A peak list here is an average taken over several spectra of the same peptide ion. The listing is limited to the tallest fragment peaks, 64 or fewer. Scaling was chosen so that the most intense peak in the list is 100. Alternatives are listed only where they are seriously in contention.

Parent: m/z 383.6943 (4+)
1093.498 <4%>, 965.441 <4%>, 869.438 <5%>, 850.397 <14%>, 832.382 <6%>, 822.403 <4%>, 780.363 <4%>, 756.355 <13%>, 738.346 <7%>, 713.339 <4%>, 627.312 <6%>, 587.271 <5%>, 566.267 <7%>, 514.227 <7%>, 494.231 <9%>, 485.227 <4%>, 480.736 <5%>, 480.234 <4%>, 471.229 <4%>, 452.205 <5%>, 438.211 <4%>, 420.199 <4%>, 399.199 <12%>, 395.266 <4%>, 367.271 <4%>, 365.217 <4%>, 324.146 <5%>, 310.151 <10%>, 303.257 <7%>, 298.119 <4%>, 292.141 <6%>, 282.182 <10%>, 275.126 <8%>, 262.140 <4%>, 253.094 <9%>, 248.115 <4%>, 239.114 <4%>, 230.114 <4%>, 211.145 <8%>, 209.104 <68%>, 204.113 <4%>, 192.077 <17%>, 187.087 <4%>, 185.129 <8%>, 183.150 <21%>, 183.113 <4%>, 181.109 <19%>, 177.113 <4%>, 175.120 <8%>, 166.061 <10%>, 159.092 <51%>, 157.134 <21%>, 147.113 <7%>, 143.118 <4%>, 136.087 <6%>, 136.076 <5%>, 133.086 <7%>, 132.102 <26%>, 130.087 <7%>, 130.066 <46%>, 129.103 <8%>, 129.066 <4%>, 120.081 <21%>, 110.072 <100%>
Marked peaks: 110.072 is imm. H, 120.081 is imm. F, 132.102 is y1, 159.092 is imm. W, 181.109 is a2, 209.104 is b2, 230.114 is TQ internal, 239.114 is HT internal, 275.126 is b5-NH3++, 292.141 is b3-H2O, 310.151 is b3, 324.146 is HW internal, 420.199 is b4-H2O, 438.211 is b4, 452.205 is HWQ internal, 485.227 is b8-H2O++, 494.231 is b8++, 566.267 is b5, 587.271 is b9++, 713.339 is b6, 822.403 is a7, 832.382 is b7-H2O, 850.397 is b7
Proposed peptide: AHTQQFHHWQVL
Assignment confidence: very high, 99%
Molecular formula: C71H98N22O17 | Monoisotopic mass: 1530.7480 Da | Explained intensity: 54% | Bond coverage: 9 of 11 | Organism: Escherichia coli | Stretches of unproven order: A1-H2, Q10-V11

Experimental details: Derived from Escherichia coli. Acquired with HCD fragmentation.